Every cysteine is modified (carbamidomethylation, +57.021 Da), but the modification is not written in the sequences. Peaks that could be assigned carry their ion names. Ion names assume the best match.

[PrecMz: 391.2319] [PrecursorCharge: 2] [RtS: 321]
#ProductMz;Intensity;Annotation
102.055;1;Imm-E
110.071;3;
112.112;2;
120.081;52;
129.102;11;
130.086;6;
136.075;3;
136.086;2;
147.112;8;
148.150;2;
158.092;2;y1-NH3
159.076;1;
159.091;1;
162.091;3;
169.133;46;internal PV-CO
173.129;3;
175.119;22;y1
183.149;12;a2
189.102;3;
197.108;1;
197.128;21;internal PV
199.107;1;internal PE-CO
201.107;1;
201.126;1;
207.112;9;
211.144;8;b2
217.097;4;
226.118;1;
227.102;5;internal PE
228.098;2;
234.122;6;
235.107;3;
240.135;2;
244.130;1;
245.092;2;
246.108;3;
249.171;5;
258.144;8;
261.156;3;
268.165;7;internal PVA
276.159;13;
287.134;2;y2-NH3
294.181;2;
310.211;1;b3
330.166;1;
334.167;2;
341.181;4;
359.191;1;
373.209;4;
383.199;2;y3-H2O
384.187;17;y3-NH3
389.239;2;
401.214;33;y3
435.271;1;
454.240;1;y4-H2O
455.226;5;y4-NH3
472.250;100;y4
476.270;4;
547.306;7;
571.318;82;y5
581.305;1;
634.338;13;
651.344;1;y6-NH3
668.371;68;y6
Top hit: LPVAPER (98%)
Mods: none
Calculated mass: 780.4494 Da
Intensity explained: 68%
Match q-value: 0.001

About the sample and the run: The protease used was trypsin. Acquisition instrument: Orbitrap Fusion Lumos.